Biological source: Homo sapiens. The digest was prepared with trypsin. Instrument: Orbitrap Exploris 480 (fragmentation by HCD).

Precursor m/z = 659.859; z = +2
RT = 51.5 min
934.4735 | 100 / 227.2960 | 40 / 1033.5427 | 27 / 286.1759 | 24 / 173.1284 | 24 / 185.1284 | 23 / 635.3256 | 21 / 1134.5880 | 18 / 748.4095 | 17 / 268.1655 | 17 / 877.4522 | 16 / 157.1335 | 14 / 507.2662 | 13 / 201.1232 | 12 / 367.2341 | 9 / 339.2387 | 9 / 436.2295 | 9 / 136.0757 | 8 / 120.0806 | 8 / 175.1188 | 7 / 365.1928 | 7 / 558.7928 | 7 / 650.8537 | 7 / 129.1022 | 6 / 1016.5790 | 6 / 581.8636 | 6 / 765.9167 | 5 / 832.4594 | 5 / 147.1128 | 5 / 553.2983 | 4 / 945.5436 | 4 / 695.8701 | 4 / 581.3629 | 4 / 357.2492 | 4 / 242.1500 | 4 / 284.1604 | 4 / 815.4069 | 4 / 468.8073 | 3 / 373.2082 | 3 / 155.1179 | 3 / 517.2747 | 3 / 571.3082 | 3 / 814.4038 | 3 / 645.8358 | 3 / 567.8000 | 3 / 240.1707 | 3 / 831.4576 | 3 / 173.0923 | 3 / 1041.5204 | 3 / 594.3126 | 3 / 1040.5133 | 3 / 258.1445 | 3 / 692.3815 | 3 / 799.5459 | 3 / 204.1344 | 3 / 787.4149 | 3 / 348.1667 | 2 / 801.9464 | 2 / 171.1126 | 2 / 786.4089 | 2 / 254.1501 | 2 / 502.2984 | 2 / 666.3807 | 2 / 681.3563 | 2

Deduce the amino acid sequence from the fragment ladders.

Given a precursor m/z of 659.859 and a charge of 2+, the neutral mass equals 1317.703 Da.

From a start of water plus a proton (19.018), the y ions read from the C-terminal end:
y1 175.1188: +156.1010 = R
y2 365.1928: +190.0740 = W(+3.99)
y3 436.2295: +71.0367 = A
y4 507.2662: +71.0367 = A
y5 635.3256: +128.0594 = Q
y6 748.4095: +113.0839 = L/I
y7 877.4522: +129.0427 = E
y8 934.4735: +57.0213 = G
y9 1033.5427: +99.0692 = V
y10 1134.5880: +101.0453 = T
Subtracting the last y ion from MH+: 184.12 = a gap that may be A + L/I (this step gives no order)

b ladder as read from the N-terminus, with a proton (1.007) as the base:
b2 185.1284: +184.1211 = a gap that may be A + L/I (this step gives no order)
b3 286.1759: +101.0475 = T
b ion 571.3082: +285.1323 = a gap that may be E + R, or V + W (this step gives no order)

From these steps alone: <184.1211>TVGELQAAW(kyn)R. L is written for L/I.

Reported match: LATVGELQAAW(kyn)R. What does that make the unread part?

- LA: calculated 184.121, observed 184.1211
Peptide mass: 1317.704 Da (calculated).

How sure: 0.90
Annotated peaks: {"y1": 175.1188, "y2": 365.1928, "y3": 436.2295, "y4": 507.2662, "y5": 635.3256, "y6": 748.4095, "y7": 877.4522, "y8": 934.4735, "y9": 1033.5427, "y9^2": 517.2747, "y10": 1134.5880, "y10^2": 567.8000, "b2": 185.1284, "b3": 286.1759, "b6": 571.3082, "y2-NH3": 348.1667, "y10-H2O^2": 558.7928, "y11-H2O^2": 594.3126, "b3-H2O": 268.1655, "b4-H2O": 367.2341, "b6-H2O": 553.2983, "b7-H2O": 666.3807, "a2": 157.1335, "parent-H2O^2": 650.8537, "internal-AT": 173.0923, "internal-TV-CO": 173.1284, "internal-TV": 201.1232, "internal-LQ": 242.1500, "internal-TVG": 258.1445}